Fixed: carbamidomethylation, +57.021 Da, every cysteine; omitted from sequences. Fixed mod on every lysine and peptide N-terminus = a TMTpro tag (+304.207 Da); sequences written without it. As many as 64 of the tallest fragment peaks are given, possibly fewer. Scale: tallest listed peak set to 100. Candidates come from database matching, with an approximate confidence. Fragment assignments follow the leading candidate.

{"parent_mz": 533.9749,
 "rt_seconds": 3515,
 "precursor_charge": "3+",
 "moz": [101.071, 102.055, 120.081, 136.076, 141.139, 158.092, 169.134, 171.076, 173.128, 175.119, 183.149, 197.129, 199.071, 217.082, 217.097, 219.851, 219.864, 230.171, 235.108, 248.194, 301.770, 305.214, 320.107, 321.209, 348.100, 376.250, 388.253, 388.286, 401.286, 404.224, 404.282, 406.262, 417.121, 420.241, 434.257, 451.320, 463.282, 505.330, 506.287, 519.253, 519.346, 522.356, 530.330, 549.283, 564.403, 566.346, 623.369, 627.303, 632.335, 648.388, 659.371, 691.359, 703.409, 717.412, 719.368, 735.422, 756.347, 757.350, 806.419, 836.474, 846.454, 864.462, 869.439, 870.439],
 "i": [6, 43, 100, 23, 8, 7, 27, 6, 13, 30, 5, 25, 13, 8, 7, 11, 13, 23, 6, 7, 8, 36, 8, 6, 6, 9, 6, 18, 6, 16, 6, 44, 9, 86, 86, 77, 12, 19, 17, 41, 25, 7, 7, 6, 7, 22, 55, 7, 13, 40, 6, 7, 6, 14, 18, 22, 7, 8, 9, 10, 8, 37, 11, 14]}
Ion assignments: y1 (451.320), y2 (566.346), y3 (623.369), b1 (406.262), b2 (519.346), b3 (648.388), b4 (735.422), b5 (864.462), b4-H2O (717.412), b5-H2O (846.454), a5 (836.474), Imm-E (102.055), tag ion (305.214)
Leading candidate: TLESELGDK
Confidence: very high
Also possible: none close
Molecular formula: C57[13C]14H120N12[15N]4O24
Monoisotopic mass: 1598.9012 Da
Explained intensity: 34%
Bond coverage: 8 of 8
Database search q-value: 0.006
Residues whose order the peaks leave open: none

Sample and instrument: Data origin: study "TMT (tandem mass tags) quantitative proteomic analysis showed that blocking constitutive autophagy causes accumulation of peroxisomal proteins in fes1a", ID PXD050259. Sample: Arabidopsis thaliana. Sample conditions: material: seedlings; medium: MS solid medium. Digestion: trypsin. How were the spectra acquired? On Q Exactive HF, using HCD.